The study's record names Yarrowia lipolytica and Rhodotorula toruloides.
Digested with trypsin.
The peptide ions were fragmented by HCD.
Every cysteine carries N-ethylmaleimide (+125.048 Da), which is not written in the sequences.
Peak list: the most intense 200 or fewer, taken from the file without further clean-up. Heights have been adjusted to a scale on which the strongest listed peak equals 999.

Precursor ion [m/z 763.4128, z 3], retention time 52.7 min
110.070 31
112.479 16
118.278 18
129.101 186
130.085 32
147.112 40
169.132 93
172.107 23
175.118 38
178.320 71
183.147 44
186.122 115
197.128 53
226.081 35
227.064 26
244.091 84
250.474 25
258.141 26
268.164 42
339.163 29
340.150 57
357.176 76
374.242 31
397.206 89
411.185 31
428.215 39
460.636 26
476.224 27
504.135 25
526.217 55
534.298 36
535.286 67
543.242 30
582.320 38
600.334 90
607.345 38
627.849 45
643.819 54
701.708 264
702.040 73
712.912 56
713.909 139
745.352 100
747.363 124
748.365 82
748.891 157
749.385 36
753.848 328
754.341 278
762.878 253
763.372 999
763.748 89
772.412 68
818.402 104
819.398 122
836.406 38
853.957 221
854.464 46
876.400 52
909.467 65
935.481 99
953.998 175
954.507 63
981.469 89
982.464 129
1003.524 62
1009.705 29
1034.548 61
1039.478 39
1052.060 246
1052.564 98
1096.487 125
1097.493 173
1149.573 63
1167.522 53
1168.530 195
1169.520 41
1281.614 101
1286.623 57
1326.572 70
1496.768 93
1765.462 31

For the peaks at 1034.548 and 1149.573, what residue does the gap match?
The gap amounts to 115.025; the matching residue is aspartate (D) at residue mass 115.027.

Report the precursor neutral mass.
2287.217 Da [(m/z − 1.00728) × 3].

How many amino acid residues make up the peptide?
It contains 21 residues.

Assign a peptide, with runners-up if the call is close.
GKPVAEPIPIHDVYATPEVQK
Assignment confidence: 99%

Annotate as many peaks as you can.
  110.070 imm(H)
  129.101 y1-H2O
  130.085 y1-NH3
  147.112 y1
  186.122 b2
  258.141 y2-NH3
  268.164 internal PVA
  339.163 internal EVQ-H2O
  357.176 internal EVQ
  374.242 y3
  397.206 internal PVAE
  582.320 b6
  600.334 y5
  607.345 internal PVAEPI
  627.849 b12^2+
  643.819 y11^2+
  701.708 y19^3+
  702.040 y19^3+ M+1
  748.891 y13^2+
  772.412 y7
  853.957 y15^2+
  854.464 y15^2+ M+1
  909.467 y16-H2O^2+
  935.481 y8
  953.998 y17^2+
  954.507 y17^2+ M+1
  1003.524 y18^2+
  1034.548 y9
  1052.060 y19^2+
  1052.564 y19^2+ M+1
  1149.573 y10
  1286.623 y11
  1496.768 y13
Looks chimeric with: QATEGYEDGWELK (2+), giving y6 747.363, y7 876.400, y9 1096.487, y11 1326.572